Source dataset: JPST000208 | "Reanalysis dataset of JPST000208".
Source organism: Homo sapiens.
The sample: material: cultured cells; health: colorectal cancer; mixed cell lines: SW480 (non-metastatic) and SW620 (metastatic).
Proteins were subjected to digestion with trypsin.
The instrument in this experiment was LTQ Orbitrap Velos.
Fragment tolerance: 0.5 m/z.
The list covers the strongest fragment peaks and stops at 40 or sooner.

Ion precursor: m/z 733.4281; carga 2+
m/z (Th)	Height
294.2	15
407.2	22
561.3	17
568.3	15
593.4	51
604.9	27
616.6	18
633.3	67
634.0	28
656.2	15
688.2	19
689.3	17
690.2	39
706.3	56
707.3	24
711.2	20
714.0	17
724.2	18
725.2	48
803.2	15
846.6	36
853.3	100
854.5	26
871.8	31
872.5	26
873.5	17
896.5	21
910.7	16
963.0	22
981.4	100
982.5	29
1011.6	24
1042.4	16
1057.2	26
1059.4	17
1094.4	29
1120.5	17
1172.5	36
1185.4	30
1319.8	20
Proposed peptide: SLGNIKFIGELFK
How sure: toss-up
Next best: SIGNIKFIGELFK [toss-up]
Leucine and isoleucine cannot be told apart here.
Neutral mass: 1464.842 Da
Fragment assignments (best match): y_2 (294.2); y_3 (407.2); y_5 (593.4); y_10 2+ (604.9); y_11 2+ (633.3); y_6-H2O (688.2); y_12 2+ (690.2); y_6 (706.3); y_6 13C (707.3); p-H2O 2+ (724.2); p-NH3 2+ (725.2); y_7 (853.3); y_8 (981.4); y_8 13C (982.5); b_10-NH3 (1042.4); b_10 (1059.4); y_9 (1094.4); b_11 (1172.5)